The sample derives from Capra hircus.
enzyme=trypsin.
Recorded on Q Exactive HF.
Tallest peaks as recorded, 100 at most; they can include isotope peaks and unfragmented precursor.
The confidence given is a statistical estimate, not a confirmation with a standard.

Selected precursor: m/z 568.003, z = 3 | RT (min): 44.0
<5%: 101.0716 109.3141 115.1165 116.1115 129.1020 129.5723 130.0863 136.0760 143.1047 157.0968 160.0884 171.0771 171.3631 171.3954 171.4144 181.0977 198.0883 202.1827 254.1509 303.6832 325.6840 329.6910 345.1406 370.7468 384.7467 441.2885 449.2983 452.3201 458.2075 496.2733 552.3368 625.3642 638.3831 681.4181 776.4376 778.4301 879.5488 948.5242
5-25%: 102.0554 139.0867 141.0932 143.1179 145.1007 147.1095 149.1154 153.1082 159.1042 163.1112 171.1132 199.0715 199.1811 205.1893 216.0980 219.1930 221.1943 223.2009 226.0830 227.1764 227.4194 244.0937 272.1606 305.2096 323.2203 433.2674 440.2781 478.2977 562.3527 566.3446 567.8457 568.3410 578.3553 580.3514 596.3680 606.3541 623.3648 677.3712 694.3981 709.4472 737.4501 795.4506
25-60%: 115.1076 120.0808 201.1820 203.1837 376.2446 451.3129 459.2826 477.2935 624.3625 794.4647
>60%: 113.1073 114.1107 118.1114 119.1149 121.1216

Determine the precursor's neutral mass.
(m/z − 1.00728) × 3 = 1700.987 Da.

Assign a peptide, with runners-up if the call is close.
- [iTRAQ8plex]-ATFLGLTNEK[iTRAQ8plex] (confident)

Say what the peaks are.
| m/z | ion |
|---|---|
| 102.06 | Imm-E |
| 113.11 | reporter ion |
| 114.11 | reporter ion |
| 115.11 | reporter ion |
| 115.12 | reporter ion |
| 116.11 | reporter ion |
| 118.11 | reporter ion |
| 119.11 | reporter ion |
| 121.12 | reporter ion |
| 143.12 | int LG-CO |
| 171.11 | int LG |
| 216.10 | int TN |
| 272.16 | int GLT |
| 305.21 | cleaved tag |
| 345.14 | int TNE |
| 376.24 | b1 |
| 449.30 | a2 |
| 451.31 | y1 |
| 452.32 | y1 isotope |
| 459.28 | b2-H2O |
| 477.29 | b2 |
| 478.30 | b2 isotope |
| 562.35 | y2-H2O |
| 580.35 | y2 |
| 596.37 | a3 |
| 606.35 | b3-H2O |
| 624.36 | b3 |
| 625.36 | b3 isotope |
| 677.37 | y3-NH3 |
| 694.40 | y3 |
| 709.45 | a4 |
| 737.45 | b4 |
| 778.43 | y4-NH3 |
| 794.46 | b5 |
| 795.45 | y4 |
| 948.52 | y6-NH3 |

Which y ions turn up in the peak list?
y1, y2, y3 and y4.

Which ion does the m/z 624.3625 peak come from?
m/z 624.3625 represents b3, namely the first 3 residues (ATF), charge 1+.

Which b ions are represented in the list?
b1, b2, b3, b4 and b5.

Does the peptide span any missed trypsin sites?
No missed cleavages.